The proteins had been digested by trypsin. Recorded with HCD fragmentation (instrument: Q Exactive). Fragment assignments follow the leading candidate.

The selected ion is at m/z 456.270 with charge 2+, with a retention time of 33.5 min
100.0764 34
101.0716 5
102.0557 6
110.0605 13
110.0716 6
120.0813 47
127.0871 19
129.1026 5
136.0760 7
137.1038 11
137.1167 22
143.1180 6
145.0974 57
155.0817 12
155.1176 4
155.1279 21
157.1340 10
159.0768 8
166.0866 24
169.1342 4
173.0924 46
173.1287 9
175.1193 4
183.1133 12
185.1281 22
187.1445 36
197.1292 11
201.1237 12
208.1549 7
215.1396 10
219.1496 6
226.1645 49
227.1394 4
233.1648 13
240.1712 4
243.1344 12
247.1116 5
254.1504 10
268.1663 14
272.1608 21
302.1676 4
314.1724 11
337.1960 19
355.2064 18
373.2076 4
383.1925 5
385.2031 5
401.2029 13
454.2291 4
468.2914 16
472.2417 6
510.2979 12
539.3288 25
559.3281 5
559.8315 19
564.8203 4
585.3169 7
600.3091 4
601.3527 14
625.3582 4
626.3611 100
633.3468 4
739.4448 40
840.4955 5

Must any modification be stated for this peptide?
Yes, record a heavy SILAC label on K9.

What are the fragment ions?
155.13 is y1, 226.16 is y2, 355.21 is y3, 468.29 is y4, 539.33 is y5, 626.36 is y6, 739.44 is y7, 840.50 is y8, 173.09 is b2, 373.21 is b4, 137.12 is y1-H2O, 208.15 is y2-H2O, 337.20 is y3-H2O, 155.08 is b2-H2O, 268.17 is b3-H2O, 145.10 is a2, 157.13 is int. AL-CO, 159.08 is int. SA, 173.13 is int. IS-CO, 183.11 is int. IS-H2O, 185.13 is int. AL, 187.14 is int. TI-CO, 197.13 is int. TI-H2O, 201.12 is int. IS, 215.14 is int. TI, 243.13 is int. LE, 254.15 is int. ISA-H2O, 272.16 is int. ISA, 314.17 is int. ALE, 401.20 is int. SALE, 102.06 is Imm-E

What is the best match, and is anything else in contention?
ATISALEAK[Label:13C(6)15N(2)]
Match probability: 99%
Alternatives: none found

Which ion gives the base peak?
The ion observed at m/z 626.3611 is y6. It represents the last 6 residues (SALEAK), charge 1+.

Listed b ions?
b2 and b4.